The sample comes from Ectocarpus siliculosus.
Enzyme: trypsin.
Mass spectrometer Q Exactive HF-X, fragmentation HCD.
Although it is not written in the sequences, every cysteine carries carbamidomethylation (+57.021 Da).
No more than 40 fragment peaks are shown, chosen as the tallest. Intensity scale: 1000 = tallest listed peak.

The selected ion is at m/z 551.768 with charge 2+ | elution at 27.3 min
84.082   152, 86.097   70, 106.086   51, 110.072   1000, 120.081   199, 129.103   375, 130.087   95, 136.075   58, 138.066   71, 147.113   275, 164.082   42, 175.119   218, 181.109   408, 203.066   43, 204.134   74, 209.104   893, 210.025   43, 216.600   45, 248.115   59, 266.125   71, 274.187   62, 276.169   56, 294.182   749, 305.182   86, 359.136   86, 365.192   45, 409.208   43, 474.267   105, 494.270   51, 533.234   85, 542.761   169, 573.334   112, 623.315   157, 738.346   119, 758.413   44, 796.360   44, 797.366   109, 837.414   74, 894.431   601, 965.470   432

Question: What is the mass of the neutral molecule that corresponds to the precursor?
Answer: Taking the proton mass 1.00728 off the m/z and then multiplying by 2 gives 1101.521 Da.

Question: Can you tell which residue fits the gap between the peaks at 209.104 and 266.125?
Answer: Difference 57.021, in line with glycine (G) (residue mass 57.021).

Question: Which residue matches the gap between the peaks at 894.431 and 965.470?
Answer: Gap: 71.039 | Match: alanine (A) | Residue mass: 71.037

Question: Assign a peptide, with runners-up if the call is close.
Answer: HAGVDETFAR
Est. probability: 0.99

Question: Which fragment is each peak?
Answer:
110.072  imm. H
209.104  b2
894.431  y8
965.470  y9
181.109  a2
175.119  y1
120.081  imm. F
542.761  precursor-H2O^2+
623.315  y5
738.346  y6
837.414  y7
266.125  b3
248.115  b3-H2O
494.270  y4
365.192  b4